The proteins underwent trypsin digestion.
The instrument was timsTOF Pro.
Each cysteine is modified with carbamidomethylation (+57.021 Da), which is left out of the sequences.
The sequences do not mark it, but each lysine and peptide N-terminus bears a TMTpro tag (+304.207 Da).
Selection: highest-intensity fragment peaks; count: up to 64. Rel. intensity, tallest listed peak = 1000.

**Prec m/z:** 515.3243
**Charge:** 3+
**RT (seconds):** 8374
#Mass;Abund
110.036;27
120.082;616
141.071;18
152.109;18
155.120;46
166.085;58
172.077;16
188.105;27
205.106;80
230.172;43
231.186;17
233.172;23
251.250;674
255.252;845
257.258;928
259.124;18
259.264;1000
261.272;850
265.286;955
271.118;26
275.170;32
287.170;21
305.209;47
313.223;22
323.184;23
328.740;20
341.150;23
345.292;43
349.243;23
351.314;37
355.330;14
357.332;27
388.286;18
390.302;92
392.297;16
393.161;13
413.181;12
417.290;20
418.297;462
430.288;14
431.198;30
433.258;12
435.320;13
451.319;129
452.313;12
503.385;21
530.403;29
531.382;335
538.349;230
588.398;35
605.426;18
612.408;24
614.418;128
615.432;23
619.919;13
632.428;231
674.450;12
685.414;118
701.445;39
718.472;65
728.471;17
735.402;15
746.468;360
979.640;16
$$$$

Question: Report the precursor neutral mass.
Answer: Multiplying (m/z − 1.00728) by 3 gives a neutral mass of 1542.951 Da.

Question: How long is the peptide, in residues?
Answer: 8 residues in total.

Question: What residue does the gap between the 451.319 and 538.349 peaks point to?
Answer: The residue matching the gap of 87.030 is serine (S), residue mass 87.032.

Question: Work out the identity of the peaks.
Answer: immonium F at 120.082 | a_1 at 390.302 | b_1 at 418.297 | y_1 at 451.319 | a_2 at 503.385 | b_2 at 531.382 | y_2 at 538.349 | b_3-H2O at 614.418 | b_3 at 632.428 | y_3 at 685.414 | a_4 at 718.472 | b_4 at 746.468

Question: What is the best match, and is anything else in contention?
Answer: LITNIFSK
ID confidence: very strong

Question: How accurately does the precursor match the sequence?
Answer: A theoretical m/z of 515.3283 puts the error at -7.8 ppm.

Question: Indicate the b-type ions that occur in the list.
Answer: b1, b2, b3 and b4.

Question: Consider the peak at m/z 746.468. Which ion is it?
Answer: For m/z 746.468, the assignment is b_4: the first 4 residues (LITN), charge 1+.